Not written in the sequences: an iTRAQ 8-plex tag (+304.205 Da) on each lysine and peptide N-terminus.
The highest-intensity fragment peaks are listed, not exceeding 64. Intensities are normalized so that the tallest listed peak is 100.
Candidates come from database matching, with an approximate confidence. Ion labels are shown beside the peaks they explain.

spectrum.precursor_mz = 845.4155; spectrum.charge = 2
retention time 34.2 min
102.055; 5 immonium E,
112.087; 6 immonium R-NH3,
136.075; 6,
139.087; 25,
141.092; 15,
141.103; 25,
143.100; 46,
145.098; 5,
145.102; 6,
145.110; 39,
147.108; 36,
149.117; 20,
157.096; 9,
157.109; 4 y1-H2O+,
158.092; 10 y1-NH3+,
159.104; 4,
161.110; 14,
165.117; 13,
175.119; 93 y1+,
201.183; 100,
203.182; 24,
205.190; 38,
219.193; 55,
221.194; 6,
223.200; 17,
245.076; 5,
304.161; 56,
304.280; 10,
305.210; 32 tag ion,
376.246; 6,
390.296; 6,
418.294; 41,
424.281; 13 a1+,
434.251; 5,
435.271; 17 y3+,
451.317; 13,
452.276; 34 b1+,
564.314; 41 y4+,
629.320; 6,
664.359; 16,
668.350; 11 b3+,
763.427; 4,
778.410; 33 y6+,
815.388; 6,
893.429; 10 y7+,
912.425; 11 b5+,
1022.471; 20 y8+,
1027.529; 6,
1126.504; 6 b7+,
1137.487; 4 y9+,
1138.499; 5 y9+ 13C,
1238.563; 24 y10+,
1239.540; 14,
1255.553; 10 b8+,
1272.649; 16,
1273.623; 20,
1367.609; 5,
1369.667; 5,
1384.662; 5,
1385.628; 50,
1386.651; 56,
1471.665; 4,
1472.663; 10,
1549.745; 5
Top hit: FTDEDVDELFR [secure]
Modifications: only the fixed ones; Share of listed intensity explained: 31%; Backbone bonds with an ion: 8 of 10; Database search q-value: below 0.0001; Source protein: Myosin, light chain 12, genome duplicate 2 (A0A3Q1G6H7); Organism: Acanthochromis polyacanthus; Measured neutral mass: 1688.816 Da; Residues whose order the peaks leave open: V6-D7, L9-F10

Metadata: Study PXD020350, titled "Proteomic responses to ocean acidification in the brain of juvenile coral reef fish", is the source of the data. Sample: Acanthochromis polyacanthus. Experimental condition: material: whole brain; time: juvenile, 5 weeks old; extract: protein, tryptic peptides, SCX fractionated; mixed channels: control and elevated CO2 (short-term, long-term, inter-generational) for sensitive and tolerant parental phenotypes. Protein digestion was performed with trypsin. Mass spectrometer: Q Exactive HF.